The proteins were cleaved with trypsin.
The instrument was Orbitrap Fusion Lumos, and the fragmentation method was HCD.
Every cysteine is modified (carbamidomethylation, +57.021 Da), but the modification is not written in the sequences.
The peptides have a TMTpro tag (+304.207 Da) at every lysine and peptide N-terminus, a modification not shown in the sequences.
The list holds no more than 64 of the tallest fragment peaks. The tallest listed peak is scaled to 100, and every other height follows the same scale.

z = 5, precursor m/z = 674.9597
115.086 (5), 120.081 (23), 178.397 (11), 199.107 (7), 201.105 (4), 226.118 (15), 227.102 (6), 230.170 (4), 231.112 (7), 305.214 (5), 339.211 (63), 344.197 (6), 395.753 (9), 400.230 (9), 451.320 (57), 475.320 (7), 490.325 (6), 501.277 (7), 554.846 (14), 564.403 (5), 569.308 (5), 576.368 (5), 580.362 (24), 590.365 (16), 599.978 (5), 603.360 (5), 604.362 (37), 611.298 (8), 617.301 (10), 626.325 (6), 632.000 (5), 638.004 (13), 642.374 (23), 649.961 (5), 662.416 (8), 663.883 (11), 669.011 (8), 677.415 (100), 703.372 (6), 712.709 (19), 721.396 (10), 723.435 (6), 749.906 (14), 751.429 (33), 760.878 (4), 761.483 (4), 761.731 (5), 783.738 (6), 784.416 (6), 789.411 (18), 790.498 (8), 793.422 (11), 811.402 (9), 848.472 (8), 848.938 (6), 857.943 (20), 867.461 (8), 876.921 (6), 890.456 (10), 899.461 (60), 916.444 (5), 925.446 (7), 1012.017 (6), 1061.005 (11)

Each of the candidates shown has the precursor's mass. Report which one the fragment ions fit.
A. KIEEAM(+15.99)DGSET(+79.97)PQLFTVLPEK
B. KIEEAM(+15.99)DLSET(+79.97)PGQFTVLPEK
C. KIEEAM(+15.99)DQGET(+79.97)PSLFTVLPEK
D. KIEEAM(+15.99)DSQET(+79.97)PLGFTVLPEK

A fits best.

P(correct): 85%
Not ruled out: KIEEAM(+15.99)DGS(+79.97)ETPQLFTVLPEK	10%
Matched peaks, taking the likeliest candidate:
120.081,Imm-F
199.107,int. PE-CO
226.118,int. PQ
227.102,int. PE
305.214,whole tag
339.211,y3²⁺
395.753,y4²⁺
451.320,y1
490.325,b3²⁺
554.846,b4²⁺
580.362,y2
590.365,b5²⁺
663.883,b6²⁺
677.415,y3
721.396,b7²⁺
749.906,b8²⁺
784.416,b9-H2O²⁺
790.498,y4
793.422,b9²⁺
848.938,b10-H2O²⁺
857.943,b10²⁺
899.461,b11-H3PO4²⁺
1012.017,b13-H3PO4²⁺
1061.005,b13²⁺